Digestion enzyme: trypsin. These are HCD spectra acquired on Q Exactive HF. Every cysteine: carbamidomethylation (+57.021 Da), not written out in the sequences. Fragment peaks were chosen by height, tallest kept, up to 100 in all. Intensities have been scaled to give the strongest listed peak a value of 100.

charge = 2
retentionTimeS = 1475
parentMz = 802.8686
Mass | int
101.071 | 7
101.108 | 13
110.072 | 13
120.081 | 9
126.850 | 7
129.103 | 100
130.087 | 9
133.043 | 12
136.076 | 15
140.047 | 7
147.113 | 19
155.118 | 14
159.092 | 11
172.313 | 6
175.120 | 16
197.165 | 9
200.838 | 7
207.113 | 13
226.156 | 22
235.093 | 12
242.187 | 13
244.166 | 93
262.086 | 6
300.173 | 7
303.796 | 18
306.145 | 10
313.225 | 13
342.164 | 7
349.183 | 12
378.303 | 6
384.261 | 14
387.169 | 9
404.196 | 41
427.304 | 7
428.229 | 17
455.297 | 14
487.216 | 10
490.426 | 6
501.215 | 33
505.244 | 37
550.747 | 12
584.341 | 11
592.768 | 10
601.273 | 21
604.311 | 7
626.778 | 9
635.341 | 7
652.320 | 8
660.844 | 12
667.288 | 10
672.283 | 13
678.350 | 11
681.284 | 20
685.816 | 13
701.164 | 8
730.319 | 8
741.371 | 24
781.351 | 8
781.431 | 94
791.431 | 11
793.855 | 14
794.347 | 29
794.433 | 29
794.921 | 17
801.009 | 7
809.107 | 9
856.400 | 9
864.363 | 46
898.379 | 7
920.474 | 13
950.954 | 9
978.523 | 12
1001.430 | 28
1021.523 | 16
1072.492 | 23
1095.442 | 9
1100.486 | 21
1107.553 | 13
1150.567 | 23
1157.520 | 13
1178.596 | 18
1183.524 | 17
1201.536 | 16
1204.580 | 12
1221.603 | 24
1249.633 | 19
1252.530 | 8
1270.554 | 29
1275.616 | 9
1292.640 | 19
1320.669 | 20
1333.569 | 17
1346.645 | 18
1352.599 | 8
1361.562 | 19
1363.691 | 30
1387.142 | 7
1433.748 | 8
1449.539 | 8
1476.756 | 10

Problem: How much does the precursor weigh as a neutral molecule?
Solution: The calculation (m/z − 1.00728) × 2 returns 1603.723 Da.

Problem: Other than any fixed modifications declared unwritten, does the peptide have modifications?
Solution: No.

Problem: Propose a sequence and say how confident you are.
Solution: SFWGRDDHVTCPK 0.99

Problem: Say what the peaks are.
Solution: y1 (147.11), y2 (244.17), y3 (404.20), y4 (505.24), y5 (604.31), y6 (741.37), y7 (856.40), y11(2+) (685.82), b7 (864.36), b8 (1001.43), b8(2+) (501.22), b9 (1100.49), b9(2+) (550.75), b10 (1201.54), b10(2+) (601.27), b11 (1361.56), b11(2+) (681.28), y1-H2O (129.10), y1-NH3 (130.09), y2-H2O (226.16), y3-NH3 (387.17), b10-H2O (1183.52), b11-H2O(2+) (672.28), a2 (207.11), a9 (1072.49), a11 (1333.57), p-H2O(2+) (793.86), p-NH3(2+) (794.35), immonium K (101.11), immonium H (110.07), immonium F (120.08), immonium C(cam) (133.04), immonium W (159.09)

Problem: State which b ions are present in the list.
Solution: b7, b8, b9, b10 and b11.